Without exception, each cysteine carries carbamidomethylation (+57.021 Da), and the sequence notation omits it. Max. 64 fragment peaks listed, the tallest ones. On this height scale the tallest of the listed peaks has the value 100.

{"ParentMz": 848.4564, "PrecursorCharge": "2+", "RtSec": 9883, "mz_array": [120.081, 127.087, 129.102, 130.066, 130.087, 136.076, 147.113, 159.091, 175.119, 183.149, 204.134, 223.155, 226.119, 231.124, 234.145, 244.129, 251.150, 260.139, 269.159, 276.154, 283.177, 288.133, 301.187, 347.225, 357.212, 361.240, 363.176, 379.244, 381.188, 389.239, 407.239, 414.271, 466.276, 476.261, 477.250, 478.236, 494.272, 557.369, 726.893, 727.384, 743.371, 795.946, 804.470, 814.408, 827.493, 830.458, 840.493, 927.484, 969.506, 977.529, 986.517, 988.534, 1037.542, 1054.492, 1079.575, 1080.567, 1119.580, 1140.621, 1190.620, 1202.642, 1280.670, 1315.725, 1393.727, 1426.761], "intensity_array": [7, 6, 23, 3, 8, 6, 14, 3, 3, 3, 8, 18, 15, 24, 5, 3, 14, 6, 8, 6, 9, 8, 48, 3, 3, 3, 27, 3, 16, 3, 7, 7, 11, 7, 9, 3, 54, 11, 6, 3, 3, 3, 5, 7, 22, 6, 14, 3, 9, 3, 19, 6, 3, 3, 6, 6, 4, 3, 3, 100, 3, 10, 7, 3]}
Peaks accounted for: 147.113: y1 +K, 276.154: y2 +E, 389.239: y3 +L, 830.458: y7, 977.529: y8 +F, 1202.642: y10 +PQ, 1315.725: y11 +I, 726.893: y12 2+ +H, 244.129: b2 +DK, 381.188: b3 +H, 494.272: b4 +I, 129.102: y1-H2O, 130.087: y1-NH3, 226.119: b2-H2O, 363.176: b3-H2O, 476.261: b4-H2O, 466.276: a4, 223.155: internal HI-CO, 251.150: internal HI, 379.244: internal KHI, 743.371: internal PQFLQE, 120.081: immonium F
Assignment: DKHIPQFLQEALEK [0.99]
Mods: none | Chemical formula: C77H122N20O23 | Precursor mass error: -0.5 ppm | Matched intensity: 53% | Bonds covered: 8 of 13 | Protein: General transcription factor 3C polypeptide 4 (GTF3C4, Q9UKN8) | Observed mass: 1694.898 Da | Stretches of unproven order: D1-K2, P5-Q6, L8-A11

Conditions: The sample derives from Homo sapiens. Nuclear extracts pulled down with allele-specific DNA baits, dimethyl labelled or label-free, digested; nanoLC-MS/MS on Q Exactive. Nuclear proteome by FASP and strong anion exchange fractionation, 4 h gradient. Conditions of this sample: strain: LoVo. enzyme=trypsin. MS2 fragmentation method: HCD.